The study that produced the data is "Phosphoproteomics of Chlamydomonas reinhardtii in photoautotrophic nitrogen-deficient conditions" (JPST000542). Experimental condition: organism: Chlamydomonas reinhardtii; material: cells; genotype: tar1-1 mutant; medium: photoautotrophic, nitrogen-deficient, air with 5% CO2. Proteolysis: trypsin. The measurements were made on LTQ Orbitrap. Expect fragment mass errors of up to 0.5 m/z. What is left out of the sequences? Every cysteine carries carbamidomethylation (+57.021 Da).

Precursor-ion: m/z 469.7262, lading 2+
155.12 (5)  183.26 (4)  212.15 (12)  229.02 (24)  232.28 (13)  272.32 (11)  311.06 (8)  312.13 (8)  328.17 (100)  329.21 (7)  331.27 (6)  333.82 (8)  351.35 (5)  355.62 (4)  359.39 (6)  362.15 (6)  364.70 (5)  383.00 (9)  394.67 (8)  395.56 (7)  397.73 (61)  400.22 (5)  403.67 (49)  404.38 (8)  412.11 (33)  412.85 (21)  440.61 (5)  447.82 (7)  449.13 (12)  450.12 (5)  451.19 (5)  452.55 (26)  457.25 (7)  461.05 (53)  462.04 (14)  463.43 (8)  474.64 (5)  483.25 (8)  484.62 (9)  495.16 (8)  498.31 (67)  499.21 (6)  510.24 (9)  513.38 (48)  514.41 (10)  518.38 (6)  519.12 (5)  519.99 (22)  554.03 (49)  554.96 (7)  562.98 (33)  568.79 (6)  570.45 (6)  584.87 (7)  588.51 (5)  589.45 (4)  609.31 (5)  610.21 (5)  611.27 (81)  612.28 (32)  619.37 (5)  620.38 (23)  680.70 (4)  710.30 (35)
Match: NNVLS(ph)VGR
Match confidence: 0.99
Mass error: -0.4 ppm | Backbone bonds with an ion: 6 of 7 | Measured neutral mass: 937.438 Da
Marked peaks:
232.28	y2
331.27	y3
498.31	y4
611.27	y5
710.30	y6
412.85	y7++
229.02	b2
328.17	b3
400.22	y4-H3PO4
513.38	y5-H3PO4
212.15	b2-NH3
311.06	b3-NH3
510.24	b5-H3PO4
609.31	b6-H3PO4
461.05	precursor-H2O++
499.21	y4 13C
514.41	y5-H3PO4 13C
612.28	y5 13C